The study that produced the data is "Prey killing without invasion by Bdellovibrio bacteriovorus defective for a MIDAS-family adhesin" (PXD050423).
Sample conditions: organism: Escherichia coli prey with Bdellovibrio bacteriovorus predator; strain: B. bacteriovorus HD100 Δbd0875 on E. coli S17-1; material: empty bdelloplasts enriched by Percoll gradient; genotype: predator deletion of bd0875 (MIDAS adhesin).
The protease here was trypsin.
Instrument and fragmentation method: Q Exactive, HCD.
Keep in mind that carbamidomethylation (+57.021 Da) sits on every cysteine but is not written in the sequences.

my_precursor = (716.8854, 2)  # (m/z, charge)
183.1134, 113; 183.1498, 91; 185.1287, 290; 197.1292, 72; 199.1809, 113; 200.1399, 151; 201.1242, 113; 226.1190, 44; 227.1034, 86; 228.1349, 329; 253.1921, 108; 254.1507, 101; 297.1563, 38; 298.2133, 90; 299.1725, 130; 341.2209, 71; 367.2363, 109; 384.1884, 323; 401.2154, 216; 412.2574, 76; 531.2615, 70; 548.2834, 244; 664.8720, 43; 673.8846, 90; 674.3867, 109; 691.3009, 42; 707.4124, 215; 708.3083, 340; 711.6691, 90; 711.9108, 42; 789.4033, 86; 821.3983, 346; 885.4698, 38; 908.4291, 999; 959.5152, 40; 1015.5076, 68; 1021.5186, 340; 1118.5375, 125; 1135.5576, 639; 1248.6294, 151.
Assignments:
* 183.1134 = internal-LS-H2O
* 185.1287 = b2
* 200.1399 = internal-IN-CO
* 201.1242 = internal-LS
* 227.1034 = internal-PE
* 228.1349 = internal-IN
* 298.2133 = b3
* 341.2209 = internal-LIN
* 384.1884 = y3-NH3
* 401.2154 = y3
* 412.2574 = b4
* 531.2615 = y4-NH3
* 548.2834 = y4
* 708.3083 = y5
* 821.3983 = y6
* 908.4291 = y7
* 1021.5186 = y8
* 1118.5375 = y9-NH3
* 1135.5576 = y9
* 1248.6294 = y10
Proposed peptides:
#1 ALINLSLCFPER (99%)
Modified residues: only the fixed ones; Calculated monoisotopic mass: 1431.7544 Da; Error: +1.3 ppm; Intensity explained: 75%; Backbone bonds with an ion: 8 of 11; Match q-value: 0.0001; Precursor neutral mass: 1431.756 Da; Stretches of unproven order: A1-L2, P10-R12